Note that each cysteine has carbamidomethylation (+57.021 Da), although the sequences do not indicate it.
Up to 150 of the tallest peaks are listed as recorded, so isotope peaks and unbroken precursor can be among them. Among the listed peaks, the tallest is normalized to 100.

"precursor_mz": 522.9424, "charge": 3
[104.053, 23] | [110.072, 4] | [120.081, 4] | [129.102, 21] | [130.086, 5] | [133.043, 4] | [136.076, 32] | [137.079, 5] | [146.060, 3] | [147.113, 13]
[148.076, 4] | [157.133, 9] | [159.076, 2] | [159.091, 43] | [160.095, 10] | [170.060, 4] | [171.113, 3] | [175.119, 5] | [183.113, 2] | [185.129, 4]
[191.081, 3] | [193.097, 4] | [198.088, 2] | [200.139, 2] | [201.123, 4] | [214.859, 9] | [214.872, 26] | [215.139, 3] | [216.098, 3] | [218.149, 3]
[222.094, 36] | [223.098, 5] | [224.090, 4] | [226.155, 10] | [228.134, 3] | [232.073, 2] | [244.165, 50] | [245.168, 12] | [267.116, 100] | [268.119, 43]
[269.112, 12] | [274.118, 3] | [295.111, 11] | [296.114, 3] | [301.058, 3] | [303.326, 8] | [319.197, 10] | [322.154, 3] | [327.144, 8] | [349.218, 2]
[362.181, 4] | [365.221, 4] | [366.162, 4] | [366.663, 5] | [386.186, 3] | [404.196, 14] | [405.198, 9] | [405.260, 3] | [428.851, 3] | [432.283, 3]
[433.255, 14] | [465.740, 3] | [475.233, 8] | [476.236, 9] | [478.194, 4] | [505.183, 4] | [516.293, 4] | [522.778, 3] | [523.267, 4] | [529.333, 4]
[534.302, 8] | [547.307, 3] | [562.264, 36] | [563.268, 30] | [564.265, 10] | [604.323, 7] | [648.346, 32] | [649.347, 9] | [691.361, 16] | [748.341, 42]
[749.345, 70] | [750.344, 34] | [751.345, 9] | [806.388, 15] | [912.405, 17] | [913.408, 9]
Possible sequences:
1) RYITNLDSGDITAK 0.99
Mods: none; Elemental formula: C67H111N19O24; Monoisotopic mass: 1565.8049 Da; Measured neutral mass: 1565.805 Da; Order taken from the database: R1-I3, S8-G9
Fragment annotation: 129.102 y1-H2O, 130.086 y1-NH3, 136.076 immonium Y, 137.079 immonium Y M+1, 147.113 y1, 200.139 y2-H2O, 201.123 y2-NH3, 218.149 y2, 319.197 y3, 405.260 a3, 432.283 y4, 433.255 b3, 516.293 b4-H2O, 534.302 b4, 547.307 y5, 648.346 b5, 649.347 b5 M+1, 691.361 y7, 806.388 y8

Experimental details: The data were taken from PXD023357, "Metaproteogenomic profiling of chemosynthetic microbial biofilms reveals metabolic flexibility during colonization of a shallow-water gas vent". enzyme=trypsin.